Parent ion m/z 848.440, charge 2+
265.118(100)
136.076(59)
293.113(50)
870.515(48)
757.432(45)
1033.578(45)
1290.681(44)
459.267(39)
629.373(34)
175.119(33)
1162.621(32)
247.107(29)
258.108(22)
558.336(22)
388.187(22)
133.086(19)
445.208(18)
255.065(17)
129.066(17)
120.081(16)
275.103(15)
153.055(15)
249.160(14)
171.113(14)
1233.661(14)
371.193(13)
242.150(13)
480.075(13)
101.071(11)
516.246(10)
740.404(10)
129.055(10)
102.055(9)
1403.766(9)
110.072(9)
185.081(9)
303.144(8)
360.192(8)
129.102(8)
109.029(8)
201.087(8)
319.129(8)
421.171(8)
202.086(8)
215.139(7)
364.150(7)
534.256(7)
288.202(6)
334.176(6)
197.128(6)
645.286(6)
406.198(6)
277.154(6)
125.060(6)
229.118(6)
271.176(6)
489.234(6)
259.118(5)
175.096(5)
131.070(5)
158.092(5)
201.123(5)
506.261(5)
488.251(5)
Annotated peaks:
imm Q	101.071
a1	102.055
internal-GA	129.066
imm Y	136.076
y1-NH3	158.092
internal-LG	171.113
y1	175.119
internal-AE	201.087
internal-LQ	242.150
internal-YL-CO	249.160
internal-GAE	258.108
a2	265.118
y2-NH3	271.176
b2-H2O	275.103
internal-YL	277.154
y2	288.202
b2	293.113
internal-YLG	334.176
internal-AEY	364.150
internal-LGAE	371.193
b3-H2O	388.187
b3	406.198
internal-GAEY	421.171
b4-H2O	445.208
y4	459.267
a5	506.261
b5-H2O	516.246
b5	534.256
y5	558.336
y6	629.373
b6-H2O	645.286
y7-NH3	740.404
y7	757.432
y8	870.515
y9	1033.578
y10	1162.621
y11	1233.661
y12	1290.681
y13	1403.766
Best match: EYLGAEYLQAVGNIR - 0.99
Modified residues: none
Chemical formula: C76H118N20O24
Intensity explained: 78%
Backbone bonds with an ion: 12 of 14
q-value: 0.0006
Specificity: one end was not made by the enzyme
Stretches of unproven order: E1-Y2, G12-N13

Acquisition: Sample origin: Rattus norvegicus. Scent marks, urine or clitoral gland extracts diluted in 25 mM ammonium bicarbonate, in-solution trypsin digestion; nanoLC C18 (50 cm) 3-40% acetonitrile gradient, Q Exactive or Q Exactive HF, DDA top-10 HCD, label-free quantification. Experimental condition: method: nanoLC-MS/MS, data-dependent acquisition, label-free. Enzyme: trypsin.